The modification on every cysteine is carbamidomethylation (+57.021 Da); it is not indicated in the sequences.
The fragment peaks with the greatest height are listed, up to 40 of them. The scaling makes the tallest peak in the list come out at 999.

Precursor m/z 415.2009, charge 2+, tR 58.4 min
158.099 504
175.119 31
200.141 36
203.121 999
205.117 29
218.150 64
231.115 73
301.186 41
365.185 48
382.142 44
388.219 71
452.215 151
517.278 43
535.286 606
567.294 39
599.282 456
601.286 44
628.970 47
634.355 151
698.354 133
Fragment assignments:
- 218.150: y2 +AK
- 365.185: y3 +M(ox)
- 452.215: y4 +S
- 599.282: y5 +F
- 698.354: y6 +V
- 231.115: b2 +MV
- 200.141: y2-H2O
- 301.186: y3-CH4SO
- 388.219: y4-CH4SO
- 535.286: y5-CH4SO
- 634.355: y6-CH4SO
- 203.121: a2
- 382.142: internal-FSM(ox)
Candidate: MVFSM(ox)AK (98%)
Mods: oxidation on M5
Elemental formula: C36H60N8O10S2
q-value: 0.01
Stretches of unproven order: A6-K7

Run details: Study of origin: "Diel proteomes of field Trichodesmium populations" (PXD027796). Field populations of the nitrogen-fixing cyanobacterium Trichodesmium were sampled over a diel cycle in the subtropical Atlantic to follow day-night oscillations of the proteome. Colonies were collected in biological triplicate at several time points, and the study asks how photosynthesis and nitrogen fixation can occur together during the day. Sample conditions: organism: Trichodesmium; material: colonies of mixed morphology; setting: open ocean surface, subtropical Atlantic; extract: SDS protein extract, tryptic digest. Proteins were proteolysed with trypsin. Instrument | Q Exactive HF.